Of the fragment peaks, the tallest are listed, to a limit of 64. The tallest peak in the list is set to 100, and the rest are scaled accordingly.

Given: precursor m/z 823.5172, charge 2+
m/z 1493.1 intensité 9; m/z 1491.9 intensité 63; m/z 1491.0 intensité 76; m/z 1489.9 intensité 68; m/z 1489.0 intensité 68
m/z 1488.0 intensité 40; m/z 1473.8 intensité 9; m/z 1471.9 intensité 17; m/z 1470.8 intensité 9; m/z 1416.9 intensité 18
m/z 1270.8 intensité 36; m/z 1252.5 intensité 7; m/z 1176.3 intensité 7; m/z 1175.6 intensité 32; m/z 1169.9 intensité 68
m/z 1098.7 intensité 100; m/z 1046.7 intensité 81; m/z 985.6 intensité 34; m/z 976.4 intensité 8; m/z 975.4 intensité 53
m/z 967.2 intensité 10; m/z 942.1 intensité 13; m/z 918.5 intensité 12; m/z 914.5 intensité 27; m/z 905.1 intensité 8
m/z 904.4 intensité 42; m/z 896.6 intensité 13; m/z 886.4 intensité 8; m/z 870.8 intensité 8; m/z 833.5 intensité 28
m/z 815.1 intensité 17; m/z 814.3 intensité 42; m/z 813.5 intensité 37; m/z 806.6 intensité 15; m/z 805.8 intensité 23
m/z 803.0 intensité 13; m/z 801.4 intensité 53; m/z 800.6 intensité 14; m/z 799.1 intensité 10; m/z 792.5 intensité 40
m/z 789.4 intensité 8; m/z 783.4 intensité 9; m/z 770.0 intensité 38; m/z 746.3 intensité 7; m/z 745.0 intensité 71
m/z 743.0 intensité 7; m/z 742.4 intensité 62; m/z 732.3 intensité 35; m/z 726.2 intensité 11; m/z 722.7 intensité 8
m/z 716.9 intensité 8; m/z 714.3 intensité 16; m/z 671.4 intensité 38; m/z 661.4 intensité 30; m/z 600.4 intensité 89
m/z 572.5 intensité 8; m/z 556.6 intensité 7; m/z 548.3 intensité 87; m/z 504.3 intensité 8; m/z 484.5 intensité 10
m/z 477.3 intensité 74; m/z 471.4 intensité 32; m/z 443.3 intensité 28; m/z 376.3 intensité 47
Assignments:
1098.7	b9
600.4	b3
548.3	y3
1046.7	y9
477.3	y2
1169.9	b10
742.4	b5
975.4	y8
376.3	y1
904.4	y7
814.3	parent-H2O 2+
671.4	b4
813.5	b6
1270.8	b11
732.3	y5
985.6	b8
1175.6	y10
471.4	b2
661.4	y4
833.5	y6
443.3	a2
914.5	b7
714.3	a5 or y5-H2O
896.6	b7-H2O
572.5	a3
976.4	y8 isotope
1252.5	b11-H2O
ID: K[TMT6plex]LEAAATALATK[TMT6plex]
How sure: firm, 99%
Monoisotopic mass: 1645.0180 Da
Precursor error: +1.1 ppm
Matched intensity: 58%
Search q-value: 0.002
Protein match: Large ribosomal subunit protein uL4 (Rpl4, Q9D8E6)
Residues: 353-364
Organism: Mus musculus
Residues whose order the peaks leave open: K1-L2

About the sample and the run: Species listed for the study: Homo sapiens and Mus musculus. Sample conditions: material: sorted blood reticulocytes; method: TMT multiplexed, SPS-MS3 with FAIMS; fraction: BPRP fraction 11. Proteins were proteolysed with trypsin. The fragmentation method was CID. Fragment m/z values are accurate only to about 0.5.